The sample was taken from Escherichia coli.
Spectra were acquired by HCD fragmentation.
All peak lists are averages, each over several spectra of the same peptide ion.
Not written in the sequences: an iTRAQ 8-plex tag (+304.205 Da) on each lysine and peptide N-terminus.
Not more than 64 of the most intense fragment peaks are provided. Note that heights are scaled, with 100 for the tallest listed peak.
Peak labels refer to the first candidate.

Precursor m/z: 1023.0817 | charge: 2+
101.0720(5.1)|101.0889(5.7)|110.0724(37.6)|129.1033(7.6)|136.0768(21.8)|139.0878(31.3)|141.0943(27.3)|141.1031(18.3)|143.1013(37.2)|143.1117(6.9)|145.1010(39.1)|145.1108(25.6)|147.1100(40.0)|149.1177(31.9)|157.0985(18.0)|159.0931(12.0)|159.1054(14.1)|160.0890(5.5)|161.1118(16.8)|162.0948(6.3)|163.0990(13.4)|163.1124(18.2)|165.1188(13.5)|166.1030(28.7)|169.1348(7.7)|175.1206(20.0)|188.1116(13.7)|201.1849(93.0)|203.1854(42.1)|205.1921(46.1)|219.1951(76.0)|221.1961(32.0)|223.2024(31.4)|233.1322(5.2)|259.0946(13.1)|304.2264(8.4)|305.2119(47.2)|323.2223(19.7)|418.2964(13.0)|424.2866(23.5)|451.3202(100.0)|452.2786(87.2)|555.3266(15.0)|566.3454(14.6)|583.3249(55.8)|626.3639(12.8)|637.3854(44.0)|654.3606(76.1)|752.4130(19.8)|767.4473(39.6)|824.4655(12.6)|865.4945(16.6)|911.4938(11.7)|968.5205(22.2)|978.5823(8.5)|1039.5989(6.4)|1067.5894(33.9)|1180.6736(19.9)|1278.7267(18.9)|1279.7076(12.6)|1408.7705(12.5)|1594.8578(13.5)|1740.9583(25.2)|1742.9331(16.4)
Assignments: 451.3202 -> y(1); 566.3454 -> y(2); 637.3854 -> y(3); 752.4130 -> y(4); 865.4945 -> y(5); 978.5823 -> y(6); 1278.7267 -> y(10); 452.2786 -> b(1); 583.3249 -> b(2); 654.3606 -> b(3); 767.4473 -> b(4); 824.4655 -> b(5); 911.4938 -> b(6); 968.5205 -> b(7); 1067.5894 -> b(8); 1180.6736 -> b(9); 1408.7705 -> b(11); 1594.8578 -> b(13); 424.2866 -> a(1); 555.3266 -> a(2); 626.3639 -> a(3); 1039.5989 -> a(8); 305.2119 -> whole tag
Assignment: FMALGSGVIIDADK (prob. 0.99)
Modified residues: only the fixed ones
Formula: C78[13C]14H153N21[15N]2O26S
Calculated monoisotopic mass: 2044.1488 Da
Cleavages seen: 13 of 13
From protein: Periplasmic serine endoprotease DegP (degP, P0C0V0)
Protein's organism: Escherichia coli
Residues whose order the peaks leave open: none